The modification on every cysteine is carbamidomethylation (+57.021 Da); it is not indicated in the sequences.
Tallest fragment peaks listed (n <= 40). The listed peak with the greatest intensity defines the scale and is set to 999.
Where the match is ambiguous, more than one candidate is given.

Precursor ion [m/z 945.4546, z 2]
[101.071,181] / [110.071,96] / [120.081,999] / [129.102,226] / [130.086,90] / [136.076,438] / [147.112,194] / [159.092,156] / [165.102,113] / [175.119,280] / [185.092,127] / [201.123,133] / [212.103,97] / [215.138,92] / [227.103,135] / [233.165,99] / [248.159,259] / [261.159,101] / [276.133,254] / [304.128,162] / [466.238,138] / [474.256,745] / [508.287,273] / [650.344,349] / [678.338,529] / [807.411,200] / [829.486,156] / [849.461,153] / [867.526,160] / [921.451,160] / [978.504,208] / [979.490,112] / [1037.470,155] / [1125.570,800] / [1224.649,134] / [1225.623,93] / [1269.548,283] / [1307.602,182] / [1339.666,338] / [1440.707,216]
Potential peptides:
1. SSFQTDVFENNIGYLR, probability 0.99
Chemical formula: C84H124N22O28
Mass error: -0.5 ppm
Bond coverage: 9 of 15
Observed mass: 1888.895 Da
Explained peaks:
[101.071,181] <Imm-Q> / [110.071,96] <none> / [120.081,999] <Imm-F> / [129.102,226] <none> / [130.086,90] <none> / [136.076,438] <Imm-Y> / [147.112,194] <none> / [159.092,156] <none> / [165.102,113] <none> / [175.119,280] <y1> / [185.092,127] <none> / [201.123,133] <none> / [212.103,97] <none> / [215.138,92] <none> / [227.103,135] <none> / [233.165,99] <none> / [248.159,259] <none> / [261.159,101] <none> / [276.133,254] <internal FQ> / [304.128,162] <b3-H2O> / [466.238,138] <none> / [474.256,745] <none> / [508.287,273] <y4> / [650.344,349] <none> / [678.338,529] <none> / [807.411,200] <none> / [829.486,156] <none> / [849.461,153] <y7> / [867.526,160] <none> / [921.451,160] <none> / [978.504,208] <y8> / [979.490,112] <none> / [1037.470,155] <none> / [1125.570,800] <y9> / [1224.649,134] <y10> / [1225.623,93] <none> / [1269.548,283] <b11> / [1307.602,182] <none> / [1339.666,338] <y11> / [1440.707,216] <y12>

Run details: The sample comes from Danio rerio. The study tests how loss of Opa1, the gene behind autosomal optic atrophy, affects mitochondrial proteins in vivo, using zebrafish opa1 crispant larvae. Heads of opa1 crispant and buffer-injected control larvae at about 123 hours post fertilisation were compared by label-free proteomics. The peptides come from proteins digested with trypsin. Instrument for these spectra: Q Exactive. These are deconvoluted peaks, so an ion of higher charge, the precursor included, can appear at its 1+ m/z.